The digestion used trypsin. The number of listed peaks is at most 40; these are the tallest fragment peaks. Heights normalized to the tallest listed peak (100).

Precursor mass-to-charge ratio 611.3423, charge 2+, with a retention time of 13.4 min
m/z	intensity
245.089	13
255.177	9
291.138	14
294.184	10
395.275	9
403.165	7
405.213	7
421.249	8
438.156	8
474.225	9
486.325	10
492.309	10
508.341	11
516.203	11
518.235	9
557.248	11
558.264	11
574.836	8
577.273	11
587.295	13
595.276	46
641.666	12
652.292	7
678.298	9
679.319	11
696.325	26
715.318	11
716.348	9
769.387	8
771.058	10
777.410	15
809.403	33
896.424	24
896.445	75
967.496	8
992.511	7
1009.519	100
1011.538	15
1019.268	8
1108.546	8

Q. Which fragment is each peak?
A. y2 at 294.184, y5 at 595.276, y6 at 696.325, y7 at 809.403, y7 2+ at 405.213, y8 at 896.445, y9 at 1009.519, y5-H2O at 577.273, y9-NH3 at 992.511, b4-H2O at 395.275

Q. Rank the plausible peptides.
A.
- LVLSLTGDEFK: 99%

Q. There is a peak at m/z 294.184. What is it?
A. Identity of m/z 294.184: y2 - the last 2 residues (FK), charge 1+.

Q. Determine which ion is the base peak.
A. The ion at m/z 1009.519 is y9, corresponding to the last 9 residues (LSLTGDEFK), charge 1+.

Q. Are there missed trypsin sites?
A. No missed cleavages.

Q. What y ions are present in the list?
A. y2, y5, y6, y7, y8 and y9.